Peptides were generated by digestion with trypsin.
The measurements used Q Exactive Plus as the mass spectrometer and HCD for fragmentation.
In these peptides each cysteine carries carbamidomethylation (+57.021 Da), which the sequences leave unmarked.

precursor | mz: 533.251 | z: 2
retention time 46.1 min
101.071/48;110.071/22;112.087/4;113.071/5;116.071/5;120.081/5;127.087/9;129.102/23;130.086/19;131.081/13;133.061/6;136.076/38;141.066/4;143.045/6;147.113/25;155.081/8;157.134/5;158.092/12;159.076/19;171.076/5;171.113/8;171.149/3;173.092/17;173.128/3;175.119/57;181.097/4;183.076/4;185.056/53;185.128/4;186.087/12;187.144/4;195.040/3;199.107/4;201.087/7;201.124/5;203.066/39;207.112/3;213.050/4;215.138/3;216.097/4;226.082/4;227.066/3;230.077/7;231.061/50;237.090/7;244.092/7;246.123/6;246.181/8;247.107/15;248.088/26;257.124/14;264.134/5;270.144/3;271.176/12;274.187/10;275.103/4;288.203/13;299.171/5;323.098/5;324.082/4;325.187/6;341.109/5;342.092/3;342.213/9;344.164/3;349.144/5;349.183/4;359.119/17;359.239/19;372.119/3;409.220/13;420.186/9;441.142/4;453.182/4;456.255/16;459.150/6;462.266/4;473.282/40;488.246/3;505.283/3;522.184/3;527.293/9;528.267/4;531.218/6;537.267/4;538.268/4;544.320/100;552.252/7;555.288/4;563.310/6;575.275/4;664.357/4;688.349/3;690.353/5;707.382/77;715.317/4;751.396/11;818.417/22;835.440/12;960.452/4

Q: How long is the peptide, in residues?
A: 9 residues long.

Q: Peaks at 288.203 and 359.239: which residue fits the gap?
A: The gap is 71.036, which matches alanine (A), residue mass 71.037.

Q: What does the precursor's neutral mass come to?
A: 1064.487 Da, calculated as (m/z − 1.00728) × 2.

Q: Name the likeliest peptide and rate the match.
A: {"DDQYANAIR": 0.99}

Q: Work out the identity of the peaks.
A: 175.119 y1, 288.203 y2, 359.239 y3, 473.282 y4, 544.320 y5, 707.382 y6, 835.440 y7, 231.061 b2, 359.119 b3, 522.184 b4, 158.092 y1-NH3, 271.176 y2-NH3, 342.213 y3-NH3, 456.255 y4-NH3, 527.293 y5-NH3, 690.353 y6-NH3, 818.417 y7-NH3, 213.050 b2-H2O, 341.109 b3-H2O, 342.092 b3-NH3, 203.066 a2, 157.134 AI-CO internal, 185.128 AI internal, 186.087 AN internal, 216.097 DQ-CO internal, 244.092 DQ internal, 257.124 ANA internal, 299.171 NAI internal, 420.186 YANA internal, 101.071 Q immonium, 112.087 R-NH3 immonium, 136.076 Y immonium